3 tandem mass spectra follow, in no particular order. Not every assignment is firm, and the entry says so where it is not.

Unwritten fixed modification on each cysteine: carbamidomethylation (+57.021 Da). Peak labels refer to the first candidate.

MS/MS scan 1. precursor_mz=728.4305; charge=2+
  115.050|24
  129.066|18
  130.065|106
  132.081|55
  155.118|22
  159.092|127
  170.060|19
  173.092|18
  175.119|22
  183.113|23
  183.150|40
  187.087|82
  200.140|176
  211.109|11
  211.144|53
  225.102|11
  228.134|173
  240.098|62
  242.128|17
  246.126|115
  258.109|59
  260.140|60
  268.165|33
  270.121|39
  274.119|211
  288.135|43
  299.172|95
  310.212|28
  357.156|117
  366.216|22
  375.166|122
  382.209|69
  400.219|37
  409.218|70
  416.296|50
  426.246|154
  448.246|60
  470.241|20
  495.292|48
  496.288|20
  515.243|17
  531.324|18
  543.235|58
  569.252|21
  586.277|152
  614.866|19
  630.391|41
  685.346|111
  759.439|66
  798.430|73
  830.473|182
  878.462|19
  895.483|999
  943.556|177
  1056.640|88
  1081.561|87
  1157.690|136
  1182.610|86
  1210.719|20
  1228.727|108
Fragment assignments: 416.296 [y3], 531.324 [y4], 630.391 [y5], 759.439 [y6], 830.473 [y7], 943.556 [y8], 1056.640 [y9], 1157.690 [y10], 1228.727 [y11], 614.866 [y11^2], 228.134 [b2], 299.172 [b3], 400.219 [b4], 1210.719 [y11-18], 211.109 [b2-17], 382.209 [b4-18], 495.292 [b5-18], 200.140 [a2]
Peptide: NLATLLAEVDRLK
Match confidence: more likely than not
Could also be: -
Measured neutral mass: 1454.846 Da

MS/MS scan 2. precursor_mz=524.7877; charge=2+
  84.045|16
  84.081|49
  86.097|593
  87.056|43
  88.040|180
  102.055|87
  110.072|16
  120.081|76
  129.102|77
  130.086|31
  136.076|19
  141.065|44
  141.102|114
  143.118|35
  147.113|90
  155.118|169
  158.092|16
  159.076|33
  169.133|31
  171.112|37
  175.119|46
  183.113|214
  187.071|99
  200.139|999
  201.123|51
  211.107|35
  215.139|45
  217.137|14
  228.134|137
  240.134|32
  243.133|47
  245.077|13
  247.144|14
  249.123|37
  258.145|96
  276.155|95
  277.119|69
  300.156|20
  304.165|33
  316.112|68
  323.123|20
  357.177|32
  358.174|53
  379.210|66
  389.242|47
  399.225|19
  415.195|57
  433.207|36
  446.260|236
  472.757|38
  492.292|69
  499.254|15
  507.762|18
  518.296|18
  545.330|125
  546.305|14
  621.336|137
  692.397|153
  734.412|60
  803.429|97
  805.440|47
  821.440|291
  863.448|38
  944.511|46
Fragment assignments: 147.113 [y1], 276.155 [y2], 389.242 [y3], 446.260 [y4], 545.330 [y5], 692.397 [y6], 821.440 [y7], 228.134 [b2], 357.177 [b3], 129.102 [y1-18], 130.086 [y1-17], 258.145 [y2-18], 803.429 [y7-18], 211.107 [b2-17], 87.056 [a1], 200.139 [a2], 143.118 [internal GL-28], 171.112 [internal GL], 215.139 [internal IE-28], 243.133 [internal IE], 247.144 [internal FV], 249.123 [internal EF-28], 277.119 [internal EF], 300.156 [internal GLE], 304.165 [internal FVG], 399.225 [internal VGLE], 433.207 [internal EFVG], 84.045 [immonium E-18], 84.081 [immonium K-17], 86.097 [immonium L/I], 102.055 [immonium E], 120.081 [immonium F]
Peptide: NIEFVGLEK
Match confidence: more likely than not
Could also be: -
Measured neutral mass: 1047.561 Da

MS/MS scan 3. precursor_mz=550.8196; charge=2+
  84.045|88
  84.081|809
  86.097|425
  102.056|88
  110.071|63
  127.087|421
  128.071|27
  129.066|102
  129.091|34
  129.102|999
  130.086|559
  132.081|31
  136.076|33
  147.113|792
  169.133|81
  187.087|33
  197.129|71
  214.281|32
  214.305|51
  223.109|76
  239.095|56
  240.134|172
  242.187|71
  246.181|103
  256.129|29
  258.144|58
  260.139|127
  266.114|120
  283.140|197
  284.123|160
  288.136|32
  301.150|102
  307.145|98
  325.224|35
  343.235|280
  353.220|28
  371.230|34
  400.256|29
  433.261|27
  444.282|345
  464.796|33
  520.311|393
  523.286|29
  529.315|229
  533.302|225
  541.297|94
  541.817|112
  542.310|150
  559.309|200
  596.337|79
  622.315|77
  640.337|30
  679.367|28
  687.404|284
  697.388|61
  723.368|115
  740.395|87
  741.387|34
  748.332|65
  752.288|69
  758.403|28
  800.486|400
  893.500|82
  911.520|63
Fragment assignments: 147.113 [y1], 246.181 [y2], 343.235 [y3], 444.282 [y4], 559.309 [y5], 687.404 [y6], 800.486 [y7], 301.150 [b2], 758.403 [b6], 129.102 [y1-18], 130.086 [y1-17], 325.224 [y3-18], 541.297 [y5-18], 283.140 [b2-18], 284.123 [b2-17], 740.395 [b6-18], 102.056 [a1], 541.817 [parent-18^2], 542.310 [parent-17^2], 169.133 [internal PV-28], 197.129 [internal PV], 242.187 [internal LK], 84.045 [immonium E-18], 84.081 [immonium K-17], 86.097 [immonium L/I]
Peptide: EK(carb)LKDTPVK
Match confidence: about even
Could also be: (carb)-EKLKDTPVK (less likely)
Positional isomers that this scan does not fully resolve.
Measured neutral mass: 1099.625 Da

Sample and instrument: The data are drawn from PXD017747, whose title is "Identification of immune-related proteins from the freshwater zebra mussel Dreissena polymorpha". Sampled organism(s): Dreissena polymorpha. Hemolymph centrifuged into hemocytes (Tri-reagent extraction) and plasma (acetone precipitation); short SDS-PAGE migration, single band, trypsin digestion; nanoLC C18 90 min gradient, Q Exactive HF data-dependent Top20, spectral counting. Protein cleavage by trypsin. Source instrument: Q Exactive HF.